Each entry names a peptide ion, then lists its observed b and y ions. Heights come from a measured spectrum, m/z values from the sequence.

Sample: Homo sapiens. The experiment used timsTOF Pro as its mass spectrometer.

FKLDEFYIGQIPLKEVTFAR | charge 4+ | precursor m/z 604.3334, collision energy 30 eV
390.700/95 [b(6)(2+)] 393.224/48 [y(3)] 494.272/66 [y(4)] 504.282/48 [b(4)] 530.811/94 [y(9)(2+)] 557.284/71 [b(9)(2+)] 587.353/58 [y(10)(2+)] 593.341/60 [y(5)]
633.324/56 [b(5)] 679.893/74 [y(12)(2+)] 722.383/100 [y(6)] 736.435/15 [y(13)(2+)] 780.393/58 [b(6)] 817.967/66 [y(14)(2+)] 943.456/71 [b(7)] 956.022/67 [y(16)(2+)]
1060.615/15 [y(9)]

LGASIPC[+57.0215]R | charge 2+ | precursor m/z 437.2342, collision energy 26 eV
329.182/48 [b(4)] 432.202/100 [y(3)] 545.286/49 [y(4)] 632.318/61 [y(5)] 699.349/19 [b(7)] 703.356/74 [y(6)] 760.377/78 [y(7)]

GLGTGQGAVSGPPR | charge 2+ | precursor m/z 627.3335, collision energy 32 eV
228.134/34 [b(3)] 329.182/23 [b(4)] 369.224/46 [y(3)] 426.246/33 [y(4)] 513.278/95 [y(5)] 514.262/37 [b(6)] 571.283/45 [b(7)] 612.346/41 [y(6)]
642.321/35 [b(8)] 683.383/41 [y(7)] 740.405/100 [y(8)] 741.389/21 [b(9)] 828.421/20 [b(10)] 868.464/42 [y(9)] 885.442/24 [b(11)] 925.485/24 [y(10)]
1026.533/19 [y(11)] 1083.554/27 [y(12)]

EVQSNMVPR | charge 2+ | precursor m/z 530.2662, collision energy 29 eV
272.172/66 [y(2)] 357.177/17 [b(3)] 371.240/64 [y(3)] 502.281/43 [y(4)] 616.324/41 [y(5)] 703.356/100 [y(6)] 831.414/86 [y(7)]

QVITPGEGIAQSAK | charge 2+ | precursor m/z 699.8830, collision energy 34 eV
341.218/100 [b(3)] 442.266/67 [b(4)] 860.447/49 [y(9)] 957.500/86 [y(10)] 1058.548/86 [y(11)] 1171.632/28 [y(12)]

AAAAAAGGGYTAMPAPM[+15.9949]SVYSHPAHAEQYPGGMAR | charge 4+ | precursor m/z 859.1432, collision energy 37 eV
285.156/100 [b(4)] 294.650/86 [y(6)(2+)] 356.193/55 [b(5)] 427.230/46 [b(6)] 484.251/56 [b(7)] 588.292/49 [y(6)] 598.294/26 [b(9)] 692.825/72 [y(13)(2+)]
761.354/74 [y(14)(2+)] 761.358/37 [b(10)] 886.402/78 [y(16)(2+)] 933.443/57 [b(12)] 935.936/40 [y(17)(2+)] 1008.457/71 [y(9)] 1064.483/70 [b(13)] 1101.496/79 [y(20)(2+)]
1137.015/38 [y(21)(2+)] 1185.541/64 [y(22)(2+)] 1286.580/50 [y(24)(2+)] 1608.734/8 [y(15)]

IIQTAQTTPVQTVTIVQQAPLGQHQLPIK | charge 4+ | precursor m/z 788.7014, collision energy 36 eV
227.175/41 [b(2)] 355.234/86 [b(3)] 357.250/81 [y(3)] 456.282/37 [b(4)] 470.334/55 [y(4)] 517.311/49 [y(9)(2+)] 527.319/88 [b(5)] 565.838/75 [y(10)(2+)]
598.392/47 [y(5)] 601.356/81 [y(11)(2+)] 655.377/59 [b(6)] 729.415/93 [y(13)(2+)] 735.451/76 [y(6)] 756.425/26 [b(7)] 778.949/71 [y(14)(2+)] 835.491/68 [y(15)(2+)]
857.473/81 [b(8)] 863.510/91 [y(7)] 886.015/54 [y(16)(2+)] 920.531/56 [y(8)] 935.549/100 [y(17)(2+)] 986.073/81 [y(18)(2+)] 1050.102/63 [y(19)(2+)] 1053.594/29 [b(10)]
1099.636/37 [y(20)(2+)] 1130.668/43 [y(10)] 1148.163/64 [y(21)(2+)] 1181.652/15 [b(11)] 1201.705/85 [y(11)] 1277.703/61 [b(24)(2+)]